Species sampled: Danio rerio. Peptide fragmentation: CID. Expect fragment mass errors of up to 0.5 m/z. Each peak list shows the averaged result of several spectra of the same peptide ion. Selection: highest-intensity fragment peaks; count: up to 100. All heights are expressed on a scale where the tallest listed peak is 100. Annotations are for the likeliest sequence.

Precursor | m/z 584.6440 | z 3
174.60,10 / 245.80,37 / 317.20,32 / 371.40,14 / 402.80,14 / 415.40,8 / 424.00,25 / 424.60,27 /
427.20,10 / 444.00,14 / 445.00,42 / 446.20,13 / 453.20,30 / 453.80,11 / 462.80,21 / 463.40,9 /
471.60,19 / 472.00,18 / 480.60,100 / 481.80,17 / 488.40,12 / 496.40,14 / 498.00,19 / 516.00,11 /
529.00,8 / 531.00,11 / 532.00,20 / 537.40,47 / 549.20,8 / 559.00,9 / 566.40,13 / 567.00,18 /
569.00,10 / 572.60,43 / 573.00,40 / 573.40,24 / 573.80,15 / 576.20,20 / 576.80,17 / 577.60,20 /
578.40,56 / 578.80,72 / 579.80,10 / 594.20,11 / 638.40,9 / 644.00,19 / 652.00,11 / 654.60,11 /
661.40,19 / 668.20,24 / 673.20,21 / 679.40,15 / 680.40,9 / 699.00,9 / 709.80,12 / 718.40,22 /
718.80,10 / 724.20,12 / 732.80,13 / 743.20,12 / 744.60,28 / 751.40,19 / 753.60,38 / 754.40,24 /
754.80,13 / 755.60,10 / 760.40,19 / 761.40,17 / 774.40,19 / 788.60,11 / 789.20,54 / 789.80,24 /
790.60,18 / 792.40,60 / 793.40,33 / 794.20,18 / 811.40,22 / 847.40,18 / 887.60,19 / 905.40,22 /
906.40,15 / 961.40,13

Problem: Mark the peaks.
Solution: 245.80 y2 +AR | 317.20 y3 +A | 445.00 y4 +Q | 673.20 y6 +DL | 760.40 y7 +S | 847.40 y8 +S | 480.60 y9^2 +L | 537.40 y10^2 +I | 751.40 y14^2 | 792.40 b7 | 905.40 b8 +L | 654.60 b12^2 | 718.40 b13^2 +Q | 753.60 b14^2 +A | 789.20 b15^2 +A | 427.20 y4-H2O | 549.20 b5-NH3 | 453.20 b8^2 or b4 | 578.80 parent-H2O^3 | 793.40 b7 isotope | 906.40 b8 isotope

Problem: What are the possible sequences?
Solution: SYDSLLILSSDLQAAR
Confidence: very strong

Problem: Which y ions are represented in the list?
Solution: y2, y3, y4, y6, y7, y8, y9, y10 and y14.